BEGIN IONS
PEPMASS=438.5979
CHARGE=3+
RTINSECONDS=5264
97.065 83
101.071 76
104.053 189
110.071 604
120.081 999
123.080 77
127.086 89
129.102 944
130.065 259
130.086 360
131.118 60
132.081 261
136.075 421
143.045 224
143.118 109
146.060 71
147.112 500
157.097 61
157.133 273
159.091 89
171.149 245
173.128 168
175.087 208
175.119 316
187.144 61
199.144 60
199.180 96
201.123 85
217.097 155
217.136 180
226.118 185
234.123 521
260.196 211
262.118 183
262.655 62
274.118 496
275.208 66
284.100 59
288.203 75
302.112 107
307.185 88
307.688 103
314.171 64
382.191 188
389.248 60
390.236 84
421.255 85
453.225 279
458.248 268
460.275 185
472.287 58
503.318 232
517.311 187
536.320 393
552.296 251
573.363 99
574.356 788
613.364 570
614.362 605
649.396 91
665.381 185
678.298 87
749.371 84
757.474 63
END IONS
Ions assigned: immonium M 104.053, immonium H 110.071, immonium F 120.081, y1-H2O 129.102, y1-NH3 130.086, y1 147.112, a2 217.136, y2 275.208, b3 382.191, y3 389.248, IHAV internal 421.255, b4 453.225, y4 536.320, b5 552.296, b6 665.381
Likeliest peptide: MIHAVLIFNKK
Probability correct: 99%
Modified residues: none
Chemical formula: C62H104N16O13S
Error: +2.2 ppm
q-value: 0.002
Observed mass: 1312.772 Da

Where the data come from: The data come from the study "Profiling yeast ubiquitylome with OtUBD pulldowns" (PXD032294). Taxonomy: Saccharomyces cerevisiae. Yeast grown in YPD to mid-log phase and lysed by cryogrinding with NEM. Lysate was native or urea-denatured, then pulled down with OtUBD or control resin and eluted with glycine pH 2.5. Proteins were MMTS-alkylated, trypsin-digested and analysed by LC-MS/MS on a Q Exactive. Sample conditions: material: whole cell lysate, affinity pulldown eluate; medium: YPD; time: mid-exponential phase. The protease used was trypsin. Data acquired on Q Exactive.